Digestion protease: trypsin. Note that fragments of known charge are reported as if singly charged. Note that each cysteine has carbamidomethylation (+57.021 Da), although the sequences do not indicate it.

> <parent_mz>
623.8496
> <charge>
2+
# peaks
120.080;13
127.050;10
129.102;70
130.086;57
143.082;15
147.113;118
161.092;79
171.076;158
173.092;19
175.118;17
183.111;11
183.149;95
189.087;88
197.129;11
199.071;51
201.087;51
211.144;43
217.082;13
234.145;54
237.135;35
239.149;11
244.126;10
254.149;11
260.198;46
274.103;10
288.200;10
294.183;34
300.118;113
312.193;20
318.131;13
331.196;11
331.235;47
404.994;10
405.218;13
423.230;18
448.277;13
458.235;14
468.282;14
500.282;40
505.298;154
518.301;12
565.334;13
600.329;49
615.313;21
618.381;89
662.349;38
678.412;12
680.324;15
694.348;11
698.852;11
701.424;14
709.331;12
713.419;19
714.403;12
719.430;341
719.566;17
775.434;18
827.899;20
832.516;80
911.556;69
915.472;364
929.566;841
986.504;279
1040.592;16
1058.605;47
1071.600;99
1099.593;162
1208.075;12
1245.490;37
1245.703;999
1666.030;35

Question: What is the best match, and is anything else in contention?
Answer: TSEPITLGTLSK - 0.99

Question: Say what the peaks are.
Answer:
y1 +K 147.113
y2 +S 234.145
y4 +TL 448.277
y5 +G 505.298
y6 +L 618.381
y7 +T 719.430
y8 +I 832.516
y9 +P 929.566
y10 +E 1058.605
b2 +TS 189.087
b3 +E 318.131
y1-H2O 129.102
y1-NH3 130.086
y7-H2O 701.424
y9-H2O 911.556
y10-H2O 1040.592
b2-H2O 171.076
b3-H2O 300.118
a2 161.092
internal-PI-CO 183.149
internal-SE-H2O 199.071
internal-PI 211.144
internal-SE 217.082
internal-PIT-H2O 294.183
internal-PIT 312.193